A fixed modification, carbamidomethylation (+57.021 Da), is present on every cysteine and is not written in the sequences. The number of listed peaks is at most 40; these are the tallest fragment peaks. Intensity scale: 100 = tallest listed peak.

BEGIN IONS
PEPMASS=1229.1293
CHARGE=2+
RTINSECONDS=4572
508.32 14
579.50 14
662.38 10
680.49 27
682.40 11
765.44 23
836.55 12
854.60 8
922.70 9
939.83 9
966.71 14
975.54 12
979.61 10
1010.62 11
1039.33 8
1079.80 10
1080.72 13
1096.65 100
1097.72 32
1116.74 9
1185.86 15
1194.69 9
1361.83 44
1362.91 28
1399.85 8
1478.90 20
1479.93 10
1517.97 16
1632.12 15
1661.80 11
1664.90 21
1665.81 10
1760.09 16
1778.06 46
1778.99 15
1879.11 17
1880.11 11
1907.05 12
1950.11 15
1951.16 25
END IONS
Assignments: 508.32 is y4 | 579.50 is y5 +A | 680.49 is y6 +T | 979.61 is y8 +WL | 1080.72 is y9 +T | 1361.83 is y12 +PPS | 1517.97 is y13 +R | 1632.12 is y14 +N | 1760.09 is y15 +Q | 1907.05 is y16 +F | 1185.86 is y21^2 | 1096.65 is b10 | 1478.90 is b14 | 1664.90 is b15 +W | 1778.06 is b16 +L | 1879.11 is b17 +T | 1950.11 is b18 +A | 1097.72 is b10 iso1 | 1362.91 is y12 iso1 | 1479.93 is b14 iso1 | 1665.81 is b15 iso1 | 1778.99 is b16 iso1 | 1880.11 is b17 iso1
Peptide: SSAYAAFQNRPPSTWLTAYVVK
How sure: almost certain, 99%
Other candidates: nothing close
Elemental formula: C114H169N29O32 | Mass error: -2.0 ppm | Explained intensity: 72% | Bonds covered: 12 of 21 | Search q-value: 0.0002 | Neutral mass: 2456.244 Da

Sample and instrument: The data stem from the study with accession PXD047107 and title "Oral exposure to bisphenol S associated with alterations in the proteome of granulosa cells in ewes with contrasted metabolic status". The analysed material came from Ovis aries. Cleaved with trypsin. The peptides were measured on LTQ Orbitrap Velos. The fragment scans are low resolution (about ±0.5 m/z).